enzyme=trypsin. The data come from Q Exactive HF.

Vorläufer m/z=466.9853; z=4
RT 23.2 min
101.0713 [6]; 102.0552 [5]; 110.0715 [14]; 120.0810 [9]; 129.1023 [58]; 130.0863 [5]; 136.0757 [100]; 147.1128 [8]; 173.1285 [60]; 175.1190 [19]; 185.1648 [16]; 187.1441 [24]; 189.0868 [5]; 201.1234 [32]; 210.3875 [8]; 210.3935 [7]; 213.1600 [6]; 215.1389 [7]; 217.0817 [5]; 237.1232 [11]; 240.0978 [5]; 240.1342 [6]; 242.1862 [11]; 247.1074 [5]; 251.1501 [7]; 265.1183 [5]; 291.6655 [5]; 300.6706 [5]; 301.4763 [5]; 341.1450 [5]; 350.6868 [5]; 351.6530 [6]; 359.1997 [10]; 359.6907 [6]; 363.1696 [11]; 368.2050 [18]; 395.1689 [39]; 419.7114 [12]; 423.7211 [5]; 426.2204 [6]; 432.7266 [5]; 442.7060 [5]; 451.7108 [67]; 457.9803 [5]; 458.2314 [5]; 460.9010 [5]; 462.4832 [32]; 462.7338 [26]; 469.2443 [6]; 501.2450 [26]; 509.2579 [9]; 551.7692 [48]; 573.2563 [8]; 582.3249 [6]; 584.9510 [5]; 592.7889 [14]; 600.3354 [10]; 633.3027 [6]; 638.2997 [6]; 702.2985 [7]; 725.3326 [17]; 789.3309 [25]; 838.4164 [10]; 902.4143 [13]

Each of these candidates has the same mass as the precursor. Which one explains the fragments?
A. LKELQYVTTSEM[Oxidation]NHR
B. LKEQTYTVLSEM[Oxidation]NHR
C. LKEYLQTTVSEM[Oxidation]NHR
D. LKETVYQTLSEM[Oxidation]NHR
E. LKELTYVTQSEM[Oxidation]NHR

Option B. Tally of matched b and y ions: 9 for A, 18 for B, 9 for C, 12 for D and 9 for E.

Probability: 99%
Identified fragments: {"y1+": 175.12, "y3+": 426.22, "y4+": 573.26, "y5+": 702.30, "y5++": 351.65, "y6+": 789.33, "y6++": 395.17, "y7+": 902.41, "y7++": 451.71, "y7+++": 301.48, "y8++": 501.25, "y9++": 551.77, "y10++": 633.30, "b2+": 242.19, "b5+": 600.34, "b5++": 300.67, "b7++": 432.73, "b10++": 582.32, "y4-CH4SO+": 509.26, "y5-CH4SO+": 638.30, "y6-CH4SO+": 725.33, "y6-CH4SO++": 363.17, "y7-CH4SO+": 838.42, "y7-CH4SO++": 419.71, "y7-H2O++": 442.71, "y8-CH4SO++": 469.24, "b5-H2O++": 291.67, "b7-H2O++": 423.72, "p-H2O++++": 462.48, "p-NH3++++": 462.73, "TV-CO internal": 173.13, "VL-CO internal": 185.16, "SE-CO internal": 189.09, "TV internal": 201.12, "VL internal": 213.16, "SE internal": 217.08, "TY-CO internal": 237.12, "TY-H2O internal": 247.11, "TY internal": 265.12, "Imm-Q": 101.07, "Imm-E": 102.06, "Imm-H": 110.07, "Imm-Y": 136.08}